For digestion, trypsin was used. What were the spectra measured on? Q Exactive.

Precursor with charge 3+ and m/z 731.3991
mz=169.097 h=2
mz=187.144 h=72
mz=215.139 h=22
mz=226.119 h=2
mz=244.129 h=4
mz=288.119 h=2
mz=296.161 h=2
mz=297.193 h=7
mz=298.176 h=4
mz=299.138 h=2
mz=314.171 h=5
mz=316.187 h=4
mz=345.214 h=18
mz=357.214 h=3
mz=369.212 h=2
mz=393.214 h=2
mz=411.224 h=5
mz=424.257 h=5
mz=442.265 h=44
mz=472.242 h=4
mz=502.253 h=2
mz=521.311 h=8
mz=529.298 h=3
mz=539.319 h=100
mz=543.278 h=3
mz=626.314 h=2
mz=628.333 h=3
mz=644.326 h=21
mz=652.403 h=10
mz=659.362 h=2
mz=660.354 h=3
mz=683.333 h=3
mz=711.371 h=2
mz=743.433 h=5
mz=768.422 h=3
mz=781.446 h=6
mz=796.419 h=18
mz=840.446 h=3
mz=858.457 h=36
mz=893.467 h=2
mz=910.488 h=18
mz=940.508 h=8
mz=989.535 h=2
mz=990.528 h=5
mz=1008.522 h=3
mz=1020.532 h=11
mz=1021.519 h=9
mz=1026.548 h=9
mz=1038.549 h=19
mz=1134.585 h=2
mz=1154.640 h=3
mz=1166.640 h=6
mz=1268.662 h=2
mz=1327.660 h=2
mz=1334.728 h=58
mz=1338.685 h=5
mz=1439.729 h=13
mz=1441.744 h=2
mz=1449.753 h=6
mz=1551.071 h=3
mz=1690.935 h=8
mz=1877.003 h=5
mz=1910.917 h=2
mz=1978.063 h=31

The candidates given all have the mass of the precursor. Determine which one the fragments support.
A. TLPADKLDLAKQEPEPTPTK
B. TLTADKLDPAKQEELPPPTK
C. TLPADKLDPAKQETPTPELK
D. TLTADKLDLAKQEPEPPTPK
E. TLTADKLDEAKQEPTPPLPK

B
A count of matched b and y ions gives 4 for A, 21 for B, 3 for C, 14 for D and 12 for E.

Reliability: 0.99
Peaks accounted for:
y(3) +PTK: 345.214
y(4) +P: 442.265
y(5) +P: 539.319
y(6) +L: 652.403
y(7) +E: 781.446
y(8) +E: 910.488
y(9) +Q: 1038.549
y(10) +K: 1166.640
y(12) +PA: 1334.728
y(13) +D: 1449.753
y(15) +KL: 1690.935
y(17) +AD: 1877.003
y(18) +T: 1978.063
y(18) 2+: 989.535
b(2) +TL: 215.139
b(3) +T: 316.187
b(5) +AD: 502.253
b(7) +KL: 743.433
b(8) +D: 858.457
b(10) +PA: 1026.548
b(11) +K: 1154.640
y(4)-H2O: 424.257
y(5)-H2O: 521.311
y(8)-NH3: 893.467
y(9)-H2O: 1020.532
y(9)-NH3: 1021.519
y(12)-NH3 2+: 659.362
b(3)-H2O: 298.176
b(4)-H2O: 369.212
b(8)-H2O: 840.446
a(2): 187.144
int. PA: 169.097
int. DK: 244.129
int. TAD: 288.119
int. PPT: 296.161
int. PAK: 297.193
int. DKL: 357.214
int. PPPT: 393.214
int. DKLD: 472.242
int. PAKQEE: 683.333